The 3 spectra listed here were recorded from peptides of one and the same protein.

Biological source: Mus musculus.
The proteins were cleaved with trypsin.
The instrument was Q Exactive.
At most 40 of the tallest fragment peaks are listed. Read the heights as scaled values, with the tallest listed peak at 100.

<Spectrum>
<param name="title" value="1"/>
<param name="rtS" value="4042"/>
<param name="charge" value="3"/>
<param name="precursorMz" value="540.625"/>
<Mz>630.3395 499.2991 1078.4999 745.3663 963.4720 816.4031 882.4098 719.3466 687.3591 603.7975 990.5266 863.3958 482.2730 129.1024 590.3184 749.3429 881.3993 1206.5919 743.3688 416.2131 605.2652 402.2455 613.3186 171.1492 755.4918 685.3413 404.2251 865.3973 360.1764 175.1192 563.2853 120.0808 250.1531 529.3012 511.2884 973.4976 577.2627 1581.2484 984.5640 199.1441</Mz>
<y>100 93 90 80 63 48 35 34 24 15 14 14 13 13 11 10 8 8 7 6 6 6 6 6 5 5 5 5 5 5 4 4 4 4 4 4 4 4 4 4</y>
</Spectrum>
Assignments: y1+ = 175.1192 | y3+ = 402.2455 | y4+ = 499.2991 | y4++ = 250.1531 | y5+ = 630.3395 | y6+ = 745.3663 | y7+ = 816.4031 | y8+ = 963.4720 | y9+ = 1078.4999 | y10+ = 1206.5919 | y10++ = 603.7975 | b9+ = 990.5266 | y4-NH3+ = 482.2730 | y5-NH3+ = 613.3186 | b9-NH3+ = 973.4976 | internal-TAKD = 416.2131 | imm(F) = 120.0808
Suggested sequence: KLTAKDFADMPNLR
Confidence in the match: firm, 99%

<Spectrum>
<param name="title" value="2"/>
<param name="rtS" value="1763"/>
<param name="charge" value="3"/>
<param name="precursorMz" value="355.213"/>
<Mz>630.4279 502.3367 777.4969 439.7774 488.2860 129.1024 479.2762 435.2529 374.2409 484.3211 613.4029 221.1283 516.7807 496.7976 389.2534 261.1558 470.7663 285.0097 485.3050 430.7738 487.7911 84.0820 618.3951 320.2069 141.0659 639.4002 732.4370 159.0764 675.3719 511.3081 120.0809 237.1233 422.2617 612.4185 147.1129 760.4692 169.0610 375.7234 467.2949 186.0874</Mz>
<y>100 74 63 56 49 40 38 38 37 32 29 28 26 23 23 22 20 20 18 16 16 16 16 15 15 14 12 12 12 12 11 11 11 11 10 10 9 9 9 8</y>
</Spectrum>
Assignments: y1+ = 147.1129 | y2+ = 261.1558 | y3+ = 374.2409 | y4+ = 502.3367 | y5+ = 630.4279 | y6+ = 777.4969 | y6++ = 389.2534 | y7++ = 439.7774 | y8++ = 496.7976 | b2+ = 186.0874 | y1-H2O+ = 129.1024 | y4-H2O+ = 484.3211 | y4-NH3+ = 485.3050 | y5-NH3+ = 613.4029 | y6-NH3+ = 760.4692 | y7-H2O++ = 430.7738 | y8-H2O++ = 487.7911 | y8-NH3++ = 488.2860 | b2-NH3+ = 169.0610 | imm(K-NH3) = 84.0820 | imm(F) = 120.0809
Suggested sequence: ANTFKKLNK
Confidence in the match: firm, 99%

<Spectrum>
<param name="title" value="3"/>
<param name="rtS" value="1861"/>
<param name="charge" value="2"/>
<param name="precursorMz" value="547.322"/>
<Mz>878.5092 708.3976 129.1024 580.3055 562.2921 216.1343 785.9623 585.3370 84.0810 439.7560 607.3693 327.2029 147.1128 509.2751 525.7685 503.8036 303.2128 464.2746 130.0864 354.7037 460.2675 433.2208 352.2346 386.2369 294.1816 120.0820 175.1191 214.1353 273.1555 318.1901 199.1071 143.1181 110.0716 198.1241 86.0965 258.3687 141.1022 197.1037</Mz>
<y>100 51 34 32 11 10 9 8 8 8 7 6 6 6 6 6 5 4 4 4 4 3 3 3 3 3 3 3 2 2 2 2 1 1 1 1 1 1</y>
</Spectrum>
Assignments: y1+ = 147.1128 | y2+ = 294.1816 | y4+ = 509.2751 | y5+ = 580.3055 | y6+ = 708.3976 | y6++ = 354.7037 | y8+ = 878.5092 | y8++ = 439.7560 | y9++ = 503.8036 | b2+ = 216.1343 | b3+ = 273.1555 | b4+ = 386.2369 | y1-H2O+ = 129.1024 | y1-NH3+ = 130.0864 | y5-H2O+ = 562.2921 | b2-H2O+ = 198.1241 | b2-NH3+ = 199.1071 | imm(K-NH3) = 84.0810 | imm(L/I) = 86.0965 | imm(F) = 120.0820
Suggested sequence: SKGIKANTFK
Confidence in the match: firm, 99%

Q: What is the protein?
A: Mimecan (Ogn, Q62000).

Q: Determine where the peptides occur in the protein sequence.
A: KLTAKDFADMPNLR (133-146), SKGIKANTFK (201-210), ANTFKKLNK (206-214).

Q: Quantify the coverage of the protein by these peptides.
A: 9% of the sequence (28 out of 298 residues).